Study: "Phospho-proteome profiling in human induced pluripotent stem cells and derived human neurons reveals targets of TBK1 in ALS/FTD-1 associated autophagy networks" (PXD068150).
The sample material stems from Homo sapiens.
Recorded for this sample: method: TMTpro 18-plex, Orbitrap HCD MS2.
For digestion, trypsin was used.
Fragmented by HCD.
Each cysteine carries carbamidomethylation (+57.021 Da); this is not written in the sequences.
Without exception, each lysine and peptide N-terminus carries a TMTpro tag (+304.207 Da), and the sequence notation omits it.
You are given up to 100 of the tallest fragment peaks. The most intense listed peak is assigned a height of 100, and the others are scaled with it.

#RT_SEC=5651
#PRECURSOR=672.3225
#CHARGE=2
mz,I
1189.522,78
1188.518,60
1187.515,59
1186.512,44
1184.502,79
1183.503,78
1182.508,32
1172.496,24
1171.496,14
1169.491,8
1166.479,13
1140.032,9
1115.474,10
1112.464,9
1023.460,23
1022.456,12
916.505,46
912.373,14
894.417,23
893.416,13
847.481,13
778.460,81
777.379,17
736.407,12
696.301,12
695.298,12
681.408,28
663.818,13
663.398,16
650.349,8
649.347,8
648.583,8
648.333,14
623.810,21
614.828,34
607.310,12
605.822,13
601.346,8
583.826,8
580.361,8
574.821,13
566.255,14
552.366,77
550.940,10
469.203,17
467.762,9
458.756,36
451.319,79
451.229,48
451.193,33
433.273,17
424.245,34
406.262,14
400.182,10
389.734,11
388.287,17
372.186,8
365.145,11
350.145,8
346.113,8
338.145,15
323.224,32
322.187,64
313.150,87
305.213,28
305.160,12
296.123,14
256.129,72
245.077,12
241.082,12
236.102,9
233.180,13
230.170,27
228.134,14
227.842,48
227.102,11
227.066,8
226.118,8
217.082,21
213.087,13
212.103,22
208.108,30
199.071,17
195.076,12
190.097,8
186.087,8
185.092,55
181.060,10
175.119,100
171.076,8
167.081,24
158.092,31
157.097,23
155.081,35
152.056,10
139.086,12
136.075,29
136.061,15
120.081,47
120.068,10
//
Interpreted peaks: 175.119 is y1 +R, 322.187 is y2 +F, 451.229 is y3 +E, 566.255 is y4 +D, 695.298 is y5 +E, 433.273 is b1 +Q, 649.347 is b3 +SE, 893.416 is b5 +ED, 1022.456 is b6 +E, 158.092 is y1-NH3, 305.160 is y2-NH3, 120.081 is F immonium, 305.213 is cleaved tag
Assignment: QSEEDEFR
Probability correct: 99%
Monoisotopic mass: 1342.6326 Da
Error: -1.6 ppm
Matched intensity: 16%
Organism: Homo sapiens
Observed mass: 1342.630 Da
Residues the ladder does not order: S2-E3